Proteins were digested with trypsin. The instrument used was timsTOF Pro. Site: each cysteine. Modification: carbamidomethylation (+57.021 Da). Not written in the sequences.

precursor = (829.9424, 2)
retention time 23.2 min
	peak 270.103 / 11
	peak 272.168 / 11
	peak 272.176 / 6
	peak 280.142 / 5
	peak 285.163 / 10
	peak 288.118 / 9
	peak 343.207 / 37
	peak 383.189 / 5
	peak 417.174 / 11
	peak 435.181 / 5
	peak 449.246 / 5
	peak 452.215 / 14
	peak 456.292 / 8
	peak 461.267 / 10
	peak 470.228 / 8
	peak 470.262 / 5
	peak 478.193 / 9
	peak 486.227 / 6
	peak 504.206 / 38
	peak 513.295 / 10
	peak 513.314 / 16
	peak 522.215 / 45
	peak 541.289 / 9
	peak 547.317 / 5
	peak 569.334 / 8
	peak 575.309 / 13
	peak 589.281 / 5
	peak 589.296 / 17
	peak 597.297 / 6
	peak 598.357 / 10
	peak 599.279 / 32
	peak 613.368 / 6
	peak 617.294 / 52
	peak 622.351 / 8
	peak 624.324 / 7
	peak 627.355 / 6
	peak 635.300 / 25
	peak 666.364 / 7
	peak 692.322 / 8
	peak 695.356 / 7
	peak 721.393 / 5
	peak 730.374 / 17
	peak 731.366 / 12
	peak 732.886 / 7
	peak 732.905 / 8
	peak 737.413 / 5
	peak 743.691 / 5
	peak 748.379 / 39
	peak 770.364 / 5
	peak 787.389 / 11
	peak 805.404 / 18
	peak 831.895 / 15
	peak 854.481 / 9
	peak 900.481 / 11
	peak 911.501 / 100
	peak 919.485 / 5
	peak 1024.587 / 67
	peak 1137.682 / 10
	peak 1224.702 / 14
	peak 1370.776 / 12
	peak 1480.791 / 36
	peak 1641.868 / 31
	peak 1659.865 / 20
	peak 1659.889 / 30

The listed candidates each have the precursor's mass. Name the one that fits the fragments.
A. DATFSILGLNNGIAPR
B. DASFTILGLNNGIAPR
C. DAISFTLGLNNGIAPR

Answer: A, DATFSILGLNNGIAPR.

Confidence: 99%
Fragment ions: y2 (272.168), y3 (343.207), y4 (456.292), y5 (513.314), y6 (627.355), y8 (854.481), y9 (911.501), y10 (1024.587), y11 (1137.682), y11++ (569.334), y12 (1224.702), b3 (288.118), b4 (435.181), b5 (522.215), b6 (635.300), b7 (748.379), b8 (805.404), b4-H2O (417.174), b5-H2O (504.206), b6-H2O (617.294), b7-H2O (730.374), b8-H2O (787.389), b9-H2O (900.481)